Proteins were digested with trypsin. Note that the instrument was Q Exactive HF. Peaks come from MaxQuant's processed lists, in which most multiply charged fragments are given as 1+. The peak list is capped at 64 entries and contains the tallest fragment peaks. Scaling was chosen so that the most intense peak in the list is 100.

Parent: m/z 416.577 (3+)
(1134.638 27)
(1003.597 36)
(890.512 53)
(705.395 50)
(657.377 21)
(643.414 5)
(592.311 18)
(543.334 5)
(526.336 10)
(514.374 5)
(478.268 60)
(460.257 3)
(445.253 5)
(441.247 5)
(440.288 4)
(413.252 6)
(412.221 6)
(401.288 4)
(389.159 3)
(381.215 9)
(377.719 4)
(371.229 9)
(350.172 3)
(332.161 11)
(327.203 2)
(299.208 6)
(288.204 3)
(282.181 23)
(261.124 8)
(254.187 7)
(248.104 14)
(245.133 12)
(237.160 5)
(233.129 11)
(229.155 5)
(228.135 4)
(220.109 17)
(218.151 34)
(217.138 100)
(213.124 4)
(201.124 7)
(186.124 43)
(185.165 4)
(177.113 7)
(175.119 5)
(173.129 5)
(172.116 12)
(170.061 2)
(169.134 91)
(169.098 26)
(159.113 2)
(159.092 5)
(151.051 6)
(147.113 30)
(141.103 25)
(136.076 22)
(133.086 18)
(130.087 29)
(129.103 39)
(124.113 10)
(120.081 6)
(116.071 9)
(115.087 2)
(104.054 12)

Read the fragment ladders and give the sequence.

Given a precursor m/z of 416.577 and a charge of 3+, the neutral mass equals 1246.709 Da.

y series, reading in from the C-terminus, initial value water plus a proton (19.018):
y1 147.113: +128.095 = K
y2 218.151: +71.038 = A
y3 381.215: +163.064 = Y
y4 478.268: +97.053 = P
y5 592.311: +114.043 = N
y6 705.395: +113.084 = L/I
y7 890.512: +185.117 = K(+57.02)
y8 1003.597: +113.085 = L/I
y9 1134.638: +131.041 = M
MH+ exceeds the last y ion by 113.08, corresponding to L/I

b-ion series, N-terminus onward, starting at 1.007 (a proton):
b2 245.133: +244.126 = a gap that fits F + P, or L/I + M (order open)
b ion 543.334: +298.201 = a gap, left open

Matched peptide: IMLK(cam)LNPYAK. Calculated mass: 1246.711 Da. Telling L from I takes more than these masses.

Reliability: good
Fragment ions:
- 217.138: a2
- 478.268: y4
- 890.512: y7
- 705.395: y6
- 129.103: y1-H2O
- 1003.597: y8
- 218.151: y2
- 147.113: y1
- 130.087: y1-NH3
- 1134.638: y9
- 136.076: imm Y
- 592.311: y5
- 104.054: imm M
- 245.133: b2
- 233.129: internal PY-CO
- 332.161: internal PYA
- 526.336: internal LK(cam)LN
- 381.215: y3
- 261.124: internal PY
- 201.124: y2-NH3
- 299.208: internal LK(cam)
- 413.252: internal K(cam)LN
- 543.334: b4
- 228.135: internal LN
- 460.257: y4-H2O